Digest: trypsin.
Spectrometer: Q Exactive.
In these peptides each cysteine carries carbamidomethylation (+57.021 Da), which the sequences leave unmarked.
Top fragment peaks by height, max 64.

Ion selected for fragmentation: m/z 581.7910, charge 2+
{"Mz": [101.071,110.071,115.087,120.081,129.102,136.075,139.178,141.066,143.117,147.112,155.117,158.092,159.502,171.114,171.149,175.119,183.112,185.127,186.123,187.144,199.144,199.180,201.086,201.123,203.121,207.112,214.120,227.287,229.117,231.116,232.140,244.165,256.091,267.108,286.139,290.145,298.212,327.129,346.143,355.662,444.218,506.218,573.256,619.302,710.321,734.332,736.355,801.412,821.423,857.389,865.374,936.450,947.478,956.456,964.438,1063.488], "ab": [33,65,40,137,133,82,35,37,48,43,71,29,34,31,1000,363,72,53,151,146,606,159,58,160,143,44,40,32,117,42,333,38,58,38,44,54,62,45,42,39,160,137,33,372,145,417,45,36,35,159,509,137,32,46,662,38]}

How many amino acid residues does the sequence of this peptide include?
Peptide length = 10 residues.

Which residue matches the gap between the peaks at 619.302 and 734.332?
That is a gap of 115.030, so it matches aspartate (D) (residue mass 115.027).

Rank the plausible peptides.
1. VVVMDLSEDR | confident

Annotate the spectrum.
[(158.092, "y1-NH3"), (171.149, "a2"), (175.119, "y1"), (183.112, "int LS-H2O"), (199.144, "b2"), (201.123, "int LS"), (203.121, "int VM-CO"), (229.117, "int DL"), (231.116, "int VM"), (290.145, "y2"), (298.212, "b3"), (346.143, "int VMD"), (506.218, "y4"), (619.302, "y5"), (734.332, "y6"), (865.374, "y7"), (964.438, "y8")]

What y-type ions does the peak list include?
y1, y2, y4, y5, y6, y7 and y8.

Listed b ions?
b2 and b3.